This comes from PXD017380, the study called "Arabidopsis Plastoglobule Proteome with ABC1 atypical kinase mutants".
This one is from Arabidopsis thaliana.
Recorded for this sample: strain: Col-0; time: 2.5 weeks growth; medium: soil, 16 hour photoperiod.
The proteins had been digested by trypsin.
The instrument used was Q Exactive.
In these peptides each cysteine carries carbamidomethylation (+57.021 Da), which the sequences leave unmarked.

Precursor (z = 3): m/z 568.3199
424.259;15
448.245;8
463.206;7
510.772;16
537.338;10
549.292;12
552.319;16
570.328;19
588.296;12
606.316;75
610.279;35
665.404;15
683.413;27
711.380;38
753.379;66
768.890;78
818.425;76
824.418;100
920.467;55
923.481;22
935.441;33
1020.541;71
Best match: ALGLQSLPVAFGTETAK [99%]
PTMs: none
Chemical formula: C77H127N19O24
Error: +4.5 ppm
Bond coverage: 8 of 16
Measured neutral mass: 1701.938 Da
Peak labels: y4 at 448.25, y5 at 549.29, y6 at 606.32, y7 at 753.38, y8 at 824.42, y9 at 923.48, y10 at 1020.54, y10^2 at 510.77, b6 at 570.33, b7 at 683.41, y6-18 at 588.30, b6-18 at 552.32, b7-18 at 665.40